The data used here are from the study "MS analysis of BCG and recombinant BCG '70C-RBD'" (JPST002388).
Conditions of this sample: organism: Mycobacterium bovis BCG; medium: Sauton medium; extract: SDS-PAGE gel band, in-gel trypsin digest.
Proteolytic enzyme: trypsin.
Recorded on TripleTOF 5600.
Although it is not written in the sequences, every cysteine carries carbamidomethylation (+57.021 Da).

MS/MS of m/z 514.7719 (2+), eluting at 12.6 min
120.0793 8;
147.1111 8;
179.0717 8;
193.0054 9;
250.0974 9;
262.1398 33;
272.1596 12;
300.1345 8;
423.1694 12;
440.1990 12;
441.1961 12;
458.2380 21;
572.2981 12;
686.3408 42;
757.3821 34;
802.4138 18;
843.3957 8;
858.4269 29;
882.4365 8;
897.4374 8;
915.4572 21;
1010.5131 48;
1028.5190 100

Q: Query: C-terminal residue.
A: Lysine, K.

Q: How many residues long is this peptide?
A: A total of 10 residues.

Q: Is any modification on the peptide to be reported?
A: No reportable modification.

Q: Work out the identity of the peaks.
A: 147.11 (y1), 262.14 (y2), 572.30 (y5), 686.34 (y6), 757.38 (y7), 858.43 (y8), 915.46 (y9), 458.24 (y9^2), 272.16 (b3), 882.44 (b9), 897.44 (y9-H2O), 440.20 (b5-NH3), 300.13 (int. ANN)

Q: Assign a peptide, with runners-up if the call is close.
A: LGTANNPVDK
Est. probability: 99%

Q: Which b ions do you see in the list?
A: b3 and b9.